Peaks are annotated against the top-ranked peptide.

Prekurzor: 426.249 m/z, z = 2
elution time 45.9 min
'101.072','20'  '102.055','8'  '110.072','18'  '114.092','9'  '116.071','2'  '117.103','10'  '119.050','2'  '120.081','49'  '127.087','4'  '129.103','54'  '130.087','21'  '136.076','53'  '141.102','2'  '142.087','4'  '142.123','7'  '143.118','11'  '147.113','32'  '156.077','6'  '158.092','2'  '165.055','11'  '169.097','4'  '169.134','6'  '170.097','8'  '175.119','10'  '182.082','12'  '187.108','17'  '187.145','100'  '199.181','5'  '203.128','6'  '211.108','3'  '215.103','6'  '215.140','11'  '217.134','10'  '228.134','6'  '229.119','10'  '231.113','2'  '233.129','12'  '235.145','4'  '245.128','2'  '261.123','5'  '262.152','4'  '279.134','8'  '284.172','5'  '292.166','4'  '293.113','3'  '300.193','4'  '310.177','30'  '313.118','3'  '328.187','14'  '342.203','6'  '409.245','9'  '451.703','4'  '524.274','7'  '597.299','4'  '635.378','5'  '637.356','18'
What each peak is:
- 147.113: y1+
- 310.177: y2+
- 409.245: y3+
- 524.274: y4+
- 637.356: y5+
- 215.140: b2+
- 129.103: y1-H2O+
- 130.087: y1-NH3+
- 292.166: y2-H2O+
- 187.145: a2+
- 187.108: int(DV-CO)
- 215.103: int(DV)
- 229.119: int(LD)
- 328.187: int(LDV)
- 342.203: int(LLD)
- 136.076: immonium Y
Shortlist: {"TLLDVYK": "near certain"}
Mods: none; Elemental formula: C40H66N8O12; Theoretical neutral mass: 850.4800 Da; Protein match: Complement C5 (C5, A0A9L0RMF3); Neutral mass: 850.483 Da; Termini: one end was not made by the enzyme; Order not shown by the fragments: T1-L2

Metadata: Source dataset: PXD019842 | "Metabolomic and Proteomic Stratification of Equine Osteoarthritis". The sample analysed here came from Equus caballus. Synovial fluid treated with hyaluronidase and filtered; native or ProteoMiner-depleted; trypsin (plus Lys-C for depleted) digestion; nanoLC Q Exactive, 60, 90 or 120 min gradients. Recorded for this sample: material: synovial fluid; extract: ProteoMiner depleted. The digestion used trypsin. The instrument was Q Exactive.